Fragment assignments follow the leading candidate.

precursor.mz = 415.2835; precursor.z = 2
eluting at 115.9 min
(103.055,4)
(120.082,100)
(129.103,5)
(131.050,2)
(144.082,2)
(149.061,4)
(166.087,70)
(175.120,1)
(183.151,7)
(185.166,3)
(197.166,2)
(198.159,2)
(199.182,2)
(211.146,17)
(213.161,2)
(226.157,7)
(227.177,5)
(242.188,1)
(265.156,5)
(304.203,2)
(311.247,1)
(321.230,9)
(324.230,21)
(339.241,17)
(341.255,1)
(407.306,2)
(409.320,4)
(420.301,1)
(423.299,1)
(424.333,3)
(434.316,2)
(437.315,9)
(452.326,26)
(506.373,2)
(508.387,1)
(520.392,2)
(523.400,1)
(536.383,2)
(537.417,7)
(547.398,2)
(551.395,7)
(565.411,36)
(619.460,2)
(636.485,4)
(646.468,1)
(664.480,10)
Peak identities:
- y1, 166.087
- y2, 265.156
- b2, 226.157
- b3, 339.241
- b4, 452.326
- b5, 565.411
- b6, 664.480
- b3-H2O, 321.230
- b4-H2O, 434.316
- b5-H2O, 547.398
- b6-H2O, 646.468
- b6-NH3++, 324.230
- a2, 198.159
- a3, 311.247
- a4, 424.333
- a5, 537.417
- a6, 636.485
- PL-CO internal, 183.151
- LV-CO internal, 185.166
- LI-CO internal, 199.182
- PL internal, 211.146
- LV internal, 213.161
- LI internal, 227.177
- PLIL internal, 437.315
- PLILV internal, 536.383
- imm F, 120.082
Shortlist:
1. KPLILVF, probable, 95%
Mods: none; Elemental formula: C43H72N8O8; Mass error: +6.2 ppm; Intensity explained: 89%; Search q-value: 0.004; Source protein: 2-oxoglutarate dehydrogenase, mitochondrial (KGD1, A0A1D8PJ26); Measured neutral mass: 828.552 Da; Termini: one end was not made by the enzyme

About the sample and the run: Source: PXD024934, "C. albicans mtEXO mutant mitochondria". Sampled organism(s): Candida albicans. The sample: material: isolated mitochondria; extract: FASP trypsin digest. Proteolysis was carried out with trypsin. Acquired on LTQ Orbitrap Elite with HCD.